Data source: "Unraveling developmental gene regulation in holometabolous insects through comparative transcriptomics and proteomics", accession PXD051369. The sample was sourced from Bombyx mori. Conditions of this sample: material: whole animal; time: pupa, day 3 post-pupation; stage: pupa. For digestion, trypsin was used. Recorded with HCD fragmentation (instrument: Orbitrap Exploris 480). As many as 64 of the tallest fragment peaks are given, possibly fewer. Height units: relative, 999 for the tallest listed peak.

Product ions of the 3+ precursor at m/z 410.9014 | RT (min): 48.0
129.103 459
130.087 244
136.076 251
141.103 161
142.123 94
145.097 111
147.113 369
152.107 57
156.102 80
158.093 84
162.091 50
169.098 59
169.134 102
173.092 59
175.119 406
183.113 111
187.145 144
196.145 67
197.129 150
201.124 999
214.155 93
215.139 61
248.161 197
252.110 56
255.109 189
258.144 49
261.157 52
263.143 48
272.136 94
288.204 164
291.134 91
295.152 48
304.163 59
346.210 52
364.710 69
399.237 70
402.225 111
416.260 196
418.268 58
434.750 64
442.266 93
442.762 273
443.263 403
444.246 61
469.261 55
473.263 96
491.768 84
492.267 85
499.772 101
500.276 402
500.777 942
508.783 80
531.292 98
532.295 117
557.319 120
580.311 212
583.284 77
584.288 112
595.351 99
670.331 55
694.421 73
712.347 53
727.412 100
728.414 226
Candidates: {"LTAGGHVTFVTK": "secure, 99%"}
PTMs: none; Formula: C56H91N15O16; Calculated monoisotopic mass: 1229.6768 Da; Matched intensity: 26%; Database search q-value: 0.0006; Protein: Strictosidine synthase conserved region domain-containing protein (A0A8R2APC6); Position in protein: 95-106; Observed mass: 1229.682 Da; Order not shown by the fragments: L1-T2, G4-H6, T8-V10
Fragment annotation: [(147.113, "y1 +K"), (248.161, "y2 +T"), (595.351, "y5 +TFV"), (694.421, "y6 +V"), (473.263, "y9++ +GGH"), (508.783, "y10++ +A"), (215.139, "b2 +LT"), (492.267, "b10++"), (129.103, "y1-H2O"), (130.087, "y1-NH3"), (499.772, "y10-H2O++"), (500.276, "y10-NH3++"), (197.129, "b2-H2O"), (187.145, "a2"), (252.110, "int(GGH)")]